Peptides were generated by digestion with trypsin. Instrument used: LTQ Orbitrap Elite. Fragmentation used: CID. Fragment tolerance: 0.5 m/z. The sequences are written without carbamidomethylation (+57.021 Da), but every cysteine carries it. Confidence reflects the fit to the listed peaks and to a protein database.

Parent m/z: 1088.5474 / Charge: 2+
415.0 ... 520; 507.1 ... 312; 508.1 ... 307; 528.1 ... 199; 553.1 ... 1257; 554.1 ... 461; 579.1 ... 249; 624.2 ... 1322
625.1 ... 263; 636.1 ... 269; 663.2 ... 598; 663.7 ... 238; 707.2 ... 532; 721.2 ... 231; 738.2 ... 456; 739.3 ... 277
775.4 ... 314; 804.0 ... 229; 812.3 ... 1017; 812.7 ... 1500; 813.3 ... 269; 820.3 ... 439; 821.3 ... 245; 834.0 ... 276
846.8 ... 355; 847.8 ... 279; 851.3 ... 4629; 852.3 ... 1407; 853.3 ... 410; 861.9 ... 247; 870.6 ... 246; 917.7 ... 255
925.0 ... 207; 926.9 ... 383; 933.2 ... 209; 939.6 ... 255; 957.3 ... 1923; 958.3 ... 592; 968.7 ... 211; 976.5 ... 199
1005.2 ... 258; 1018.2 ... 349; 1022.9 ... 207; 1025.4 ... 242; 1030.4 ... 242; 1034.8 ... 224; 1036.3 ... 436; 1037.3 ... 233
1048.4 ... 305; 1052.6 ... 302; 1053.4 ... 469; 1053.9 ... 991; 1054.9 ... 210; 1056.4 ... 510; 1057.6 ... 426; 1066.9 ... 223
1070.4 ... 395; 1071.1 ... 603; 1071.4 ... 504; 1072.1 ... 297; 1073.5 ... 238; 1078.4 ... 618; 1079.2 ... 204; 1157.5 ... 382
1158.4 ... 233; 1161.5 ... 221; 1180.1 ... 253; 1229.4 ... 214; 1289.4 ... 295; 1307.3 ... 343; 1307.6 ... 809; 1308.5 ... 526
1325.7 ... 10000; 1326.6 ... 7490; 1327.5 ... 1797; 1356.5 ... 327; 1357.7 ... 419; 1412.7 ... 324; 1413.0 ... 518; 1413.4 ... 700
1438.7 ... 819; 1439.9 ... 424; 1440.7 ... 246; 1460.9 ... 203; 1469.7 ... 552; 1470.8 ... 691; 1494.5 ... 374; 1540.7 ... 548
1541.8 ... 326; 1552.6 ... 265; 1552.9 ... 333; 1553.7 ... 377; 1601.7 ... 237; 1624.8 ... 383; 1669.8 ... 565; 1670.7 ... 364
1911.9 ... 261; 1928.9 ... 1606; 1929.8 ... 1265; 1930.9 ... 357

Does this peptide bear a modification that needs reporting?
Yes, the peptide bears cyclisation to pyroglutamate on the N-terminus.

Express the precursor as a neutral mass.
2175.080 Da, the result of (m/z minus 1.00728) times 2.

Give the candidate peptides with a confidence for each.
[Gln->pyro-Glu]-QIVNDANIPATVHLAESGDTK - 99%

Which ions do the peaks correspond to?
507.1 (y5), 707.2 (y7 +AE), 820.3 (y8 +L), 957.3 (y9 +H), 1056.4 (y10 +V), 1157.5 (y11 +T), 1325.7 (y13 +PA), 1438.7 (y14 +I), 812.7 (y16(2+) +AN), 926.9 (y18(2+) +ND), 553.1 (b5), 624.2 (b6 +A), 738.2 (b7 +N), 851.3 (b8 +I), 1356.5 (b13), 1469.7 (b14 +L), 1540.7 (b15 +A), 1669.8 (b16 +E), 1928.9 (b19 +SGD), 1307.6 (y13-H2O), 721.2 (b7-NH3), 1911.9 (b19-NH3), 554.1 (b5 13C), 625.1 (b6 13C), 739.3 (b7 13C), 821.3 (y8 13C), 852.3 (b8 13C), 958.3 (y9 13C), 1158.4 (y11 13C), 1326.6 (y13 13C), 1439.9 (y14 13C), 1541.8 (b15 13C), 1670.7 (b16 13C), 1929.8 (b19 13C)

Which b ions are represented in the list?
b5, b6, b7, b8, b13, b14, b15, b16 and b19.

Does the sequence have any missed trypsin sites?
It has none.

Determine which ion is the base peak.
m/z 1325.7, ion y13, the last 13 residues (PATVHLAESGDTK), charge 1+.

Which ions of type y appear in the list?
y5, y7, y8, y9, y10, y11, y13, y14, y16 and y18.